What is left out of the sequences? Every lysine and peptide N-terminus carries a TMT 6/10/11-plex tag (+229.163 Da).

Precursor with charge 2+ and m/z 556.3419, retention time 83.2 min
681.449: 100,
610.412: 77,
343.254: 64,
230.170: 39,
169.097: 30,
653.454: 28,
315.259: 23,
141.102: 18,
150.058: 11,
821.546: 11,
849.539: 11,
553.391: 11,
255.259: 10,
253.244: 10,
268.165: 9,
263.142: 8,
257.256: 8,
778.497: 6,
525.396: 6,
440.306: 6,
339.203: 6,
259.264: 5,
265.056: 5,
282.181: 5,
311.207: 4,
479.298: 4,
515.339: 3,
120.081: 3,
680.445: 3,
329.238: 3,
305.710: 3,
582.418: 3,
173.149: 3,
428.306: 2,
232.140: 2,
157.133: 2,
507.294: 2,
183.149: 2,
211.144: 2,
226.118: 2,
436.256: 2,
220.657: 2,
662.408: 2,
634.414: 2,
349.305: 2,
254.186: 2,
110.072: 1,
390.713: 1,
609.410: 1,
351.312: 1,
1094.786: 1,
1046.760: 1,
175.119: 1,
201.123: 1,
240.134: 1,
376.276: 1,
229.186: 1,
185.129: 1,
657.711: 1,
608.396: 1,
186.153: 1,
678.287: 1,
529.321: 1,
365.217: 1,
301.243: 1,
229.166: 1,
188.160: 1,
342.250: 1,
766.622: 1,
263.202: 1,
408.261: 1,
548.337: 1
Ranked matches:
1. LPLGAPALM [0.99]
Mods: only the fixed ones
Molecular formula: C49[13C]4H91N10[15N]O12S
Protein match: Oil body-associated protein 2A (KIW84_015179, A0A9D5BQ22)
Taxon: Pisum sativum
Cleavage: one end was not made by the enzyme
Marked peaks: 141.102 int(AP-CO); 150.058 y1; 157.133 int(AL-CO); 169.097 int(AP); 183.149 int(PL-CO); 185.129 int(AL); 211.144 int(PL); 226.118 int(GAP); 230.170 whole tag; 240.134 int(APA); 263.142 y2; 268.165 int(PLG); 282.181 int(PAL); 315.259 a1; 339.203 int(PLGA); 343.254 b1; 436.256 int(PLGAP); 440.306 b2; 507.294 int(PLGAPA); 525.396 a3; 553.391 b3; 582.418 a4; 610.412 b4; 653.454 a5; 681.449 b5; 778.497 b6; 821.546 a7; 849.539 b7

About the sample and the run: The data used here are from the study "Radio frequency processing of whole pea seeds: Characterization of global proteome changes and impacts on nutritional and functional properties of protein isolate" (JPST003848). This one is from Lathyrus oleraceus subsp. oleraceus. Digested with trypsin. Note that the instrument was Q Exactive.